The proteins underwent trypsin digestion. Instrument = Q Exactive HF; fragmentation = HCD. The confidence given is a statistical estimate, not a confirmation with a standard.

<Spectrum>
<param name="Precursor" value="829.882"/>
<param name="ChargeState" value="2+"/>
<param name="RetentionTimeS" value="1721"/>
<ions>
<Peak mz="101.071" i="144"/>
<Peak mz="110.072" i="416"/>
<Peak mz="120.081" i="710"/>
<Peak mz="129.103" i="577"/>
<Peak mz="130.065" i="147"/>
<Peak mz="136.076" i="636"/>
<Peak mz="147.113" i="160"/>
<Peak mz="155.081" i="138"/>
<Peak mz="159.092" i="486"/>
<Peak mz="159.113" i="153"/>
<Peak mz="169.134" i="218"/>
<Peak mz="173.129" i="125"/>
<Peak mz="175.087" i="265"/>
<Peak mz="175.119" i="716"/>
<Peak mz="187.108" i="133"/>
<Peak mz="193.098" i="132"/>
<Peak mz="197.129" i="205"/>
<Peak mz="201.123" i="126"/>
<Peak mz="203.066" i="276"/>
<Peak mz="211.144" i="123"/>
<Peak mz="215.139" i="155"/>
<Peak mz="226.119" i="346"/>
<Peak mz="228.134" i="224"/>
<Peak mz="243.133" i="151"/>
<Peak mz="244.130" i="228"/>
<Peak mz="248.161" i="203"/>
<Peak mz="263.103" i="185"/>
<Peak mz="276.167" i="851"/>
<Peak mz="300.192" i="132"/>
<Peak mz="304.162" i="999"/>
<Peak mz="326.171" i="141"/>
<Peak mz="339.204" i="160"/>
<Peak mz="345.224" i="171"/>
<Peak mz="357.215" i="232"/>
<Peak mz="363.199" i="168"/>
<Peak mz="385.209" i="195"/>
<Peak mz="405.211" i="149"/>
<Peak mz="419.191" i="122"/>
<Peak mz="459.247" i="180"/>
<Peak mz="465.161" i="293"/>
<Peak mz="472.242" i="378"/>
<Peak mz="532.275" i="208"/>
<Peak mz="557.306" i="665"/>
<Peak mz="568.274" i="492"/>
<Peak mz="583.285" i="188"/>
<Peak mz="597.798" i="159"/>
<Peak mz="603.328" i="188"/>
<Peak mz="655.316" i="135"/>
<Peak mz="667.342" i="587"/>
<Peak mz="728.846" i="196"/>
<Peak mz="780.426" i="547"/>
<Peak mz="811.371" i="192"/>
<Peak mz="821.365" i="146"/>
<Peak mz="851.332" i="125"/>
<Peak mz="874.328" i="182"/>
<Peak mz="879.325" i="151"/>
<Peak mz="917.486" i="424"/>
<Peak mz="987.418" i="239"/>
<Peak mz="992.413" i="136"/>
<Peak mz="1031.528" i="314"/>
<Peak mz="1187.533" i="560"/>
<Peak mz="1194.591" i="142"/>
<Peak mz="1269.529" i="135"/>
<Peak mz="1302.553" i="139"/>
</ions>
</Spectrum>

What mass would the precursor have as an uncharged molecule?
With 1.00728 as the proton mass, (m/z − 1.00728) × 2 = 1657.749 Da.

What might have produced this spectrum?
  SDFDYNHLVYETR (very likely)

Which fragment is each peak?
Imm-H 110.072 | Imm-F 120.081 | Imm-Y 136.076 | y1 175.119 | b2 203.066 | int. DF 263.103 | y2 276.167 | y3 405.211 | y7^2+ 459.247 | b4 465.161 | y4 568.274 | y9^2+ 597.798 | y10^2+ 655.316 | y5 667.342 | y11^2+ 728.846 | y6 780.426 | precursor-NH3^2+ 821.365 | a7 851.332 | b7 879.325 | y7 917.486 | b8 992.413 | y8 1031.528 | y9 1194.591

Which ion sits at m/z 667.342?
mz=667.342; ion=y5; description=the last 5 residues (VYETR), charge 1+

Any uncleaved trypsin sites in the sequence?
It has none.